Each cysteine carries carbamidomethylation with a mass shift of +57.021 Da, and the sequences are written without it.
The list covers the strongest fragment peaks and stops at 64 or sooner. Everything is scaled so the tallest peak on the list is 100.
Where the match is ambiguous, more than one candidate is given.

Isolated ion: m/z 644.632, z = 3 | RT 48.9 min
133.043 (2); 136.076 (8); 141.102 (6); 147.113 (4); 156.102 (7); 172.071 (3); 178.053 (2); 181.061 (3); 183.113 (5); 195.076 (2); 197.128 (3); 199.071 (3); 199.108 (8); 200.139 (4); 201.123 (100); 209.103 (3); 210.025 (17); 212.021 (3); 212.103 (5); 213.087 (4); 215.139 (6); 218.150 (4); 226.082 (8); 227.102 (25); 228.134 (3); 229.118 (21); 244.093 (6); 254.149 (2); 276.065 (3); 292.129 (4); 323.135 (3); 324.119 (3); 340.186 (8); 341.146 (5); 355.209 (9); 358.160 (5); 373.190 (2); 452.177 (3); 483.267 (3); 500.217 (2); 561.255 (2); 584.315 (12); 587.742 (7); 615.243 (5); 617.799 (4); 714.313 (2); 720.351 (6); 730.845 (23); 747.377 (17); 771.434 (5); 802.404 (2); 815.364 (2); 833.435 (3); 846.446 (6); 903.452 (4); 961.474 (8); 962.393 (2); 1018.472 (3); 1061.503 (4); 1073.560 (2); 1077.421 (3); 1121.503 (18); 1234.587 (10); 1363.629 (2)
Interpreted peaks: {"Imm-C(cam)": 133.043, "Imm-Y": 136.076, "y1+": 147.113, "PE-CO internal": 199.108, "y2-H2O+": 200.139, "a2+": 201.123, "HA internal": 209.103, "NP internal": 212.103, "y2+": 218.150, "EN-H2O internal": 226.082, "PE internal": 227.102, "b2+": 229.118, "EN internal": 244.093, "CD internal": 276.065, "ENP-H2O internal": 323.135, "PEI internal": 340.186, "ENP internal": 341.146, "y3+": 355.209, "b3+": 358.160, "y4+": 483.267, "PEIC internal": 500.217, "y9++": 561.255, "y5+": 584.315, "PEICD internal": 615.243, "y10++": 617.799, "PEICDV internal": 714.313, "y12++": 730.845, "y6+": 747.377, "y7+": 846.446, "y8+": 961.474, "y9+": 1121.503, "y10+": 1234.587, "y11+": 1363.629}
Suggested sequence: DIENPEICDVYTQHAK
Confidence: confident, 99%
Alternative assignments: -
Mods: only the fixed ones | Elemental formula: C82H126N22O30S | Theoretical neutral mass: 1930.8731 Da | Share of listed intensity explained: 73% | Cleavages seen: 14 of 15 | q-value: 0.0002 | Species: Porites lobata | Measured neutral mass: 1930.874 Da

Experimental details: Species of origin: Porites lobata. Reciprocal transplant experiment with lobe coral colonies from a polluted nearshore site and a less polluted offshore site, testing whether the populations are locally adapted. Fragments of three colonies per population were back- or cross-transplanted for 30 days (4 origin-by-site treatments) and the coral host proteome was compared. Coral host S9 fraction in 6 M urea, centrifuged to remove zooxanthellae; reduced, alkylated, trypsin-digested; nanoLC C18 (5-35% acetonitrile, 90 min) on Q Exactive, top-20 DDA, triplicate injections, QC every 5th injection. Experimental condition: material: coral fragment; extract: host S9 post-mitochondrial protein fraction, tryptic digest. The digesting enzyme was trypsin. Acquired on Q Exactive with HCD.